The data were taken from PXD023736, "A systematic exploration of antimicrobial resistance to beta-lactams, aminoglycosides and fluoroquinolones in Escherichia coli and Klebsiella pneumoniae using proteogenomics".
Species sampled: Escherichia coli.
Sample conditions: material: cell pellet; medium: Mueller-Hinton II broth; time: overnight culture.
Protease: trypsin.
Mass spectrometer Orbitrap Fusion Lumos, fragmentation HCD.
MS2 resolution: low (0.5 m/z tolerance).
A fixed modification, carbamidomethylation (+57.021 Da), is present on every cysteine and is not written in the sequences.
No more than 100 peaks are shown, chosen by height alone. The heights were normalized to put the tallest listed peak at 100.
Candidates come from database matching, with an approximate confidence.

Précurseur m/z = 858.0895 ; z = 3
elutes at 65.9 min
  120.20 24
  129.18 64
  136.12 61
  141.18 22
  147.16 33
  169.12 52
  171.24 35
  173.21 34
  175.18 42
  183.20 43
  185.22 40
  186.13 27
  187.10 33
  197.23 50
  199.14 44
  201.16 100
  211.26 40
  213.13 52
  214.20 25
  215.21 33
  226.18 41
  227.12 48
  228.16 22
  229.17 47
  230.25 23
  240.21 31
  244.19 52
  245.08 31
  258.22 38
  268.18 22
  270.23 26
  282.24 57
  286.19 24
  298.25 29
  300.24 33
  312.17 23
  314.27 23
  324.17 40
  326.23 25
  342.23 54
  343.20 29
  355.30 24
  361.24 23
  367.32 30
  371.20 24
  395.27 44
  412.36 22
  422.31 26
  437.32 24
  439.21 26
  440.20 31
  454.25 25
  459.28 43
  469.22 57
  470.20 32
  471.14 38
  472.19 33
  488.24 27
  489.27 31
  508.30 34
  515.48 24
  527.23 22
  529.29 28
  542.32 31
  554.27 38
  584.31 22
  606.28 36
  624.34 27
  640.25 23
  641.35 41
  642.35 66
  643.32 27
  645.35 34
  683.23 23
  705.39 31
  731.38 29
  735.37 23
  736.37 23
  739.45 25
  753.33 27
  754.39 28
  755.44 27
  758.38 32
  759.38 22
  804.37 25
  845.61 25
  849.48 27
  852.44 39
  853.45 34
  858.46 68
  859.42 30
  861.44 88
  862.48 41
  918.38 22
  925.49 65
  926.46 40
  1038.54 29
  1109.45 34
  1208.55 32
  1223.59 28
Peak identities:
175.18 → y_1 +R
459.28 → y_4 +NAV
606.28 → y_5 +M[+15.9949]
705.39 → y_6 +V
925.49 → y_8 +GY
1038.54 → y_9 +L
584.31 → y_10 2+ +E
187.10 → b_2 +AD
286.19 → b_3 +V
529.29 → b_5 +DK
739.45 → b_7 +LP
268.18 → b_3-H2O
624.34 → b_6-H2O
258.22 → a_3
136.12 → Imm-Y
926.46 → y_8 M+1
Leading candidate: ADVDKLPIPDPEDELGYVM[+15.9949]NAVR - 99%
Mods: oxidation on M19; Chemical formula: C112H178N28O39S; Share of listed intensity explained: 16%; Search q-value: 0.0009; Precursor neutral mass: 2571.247 Da; Order not shown by the fragments: A1-D2, D4-K5, L6-P7, I8-D13, G16-Y17, N20-V22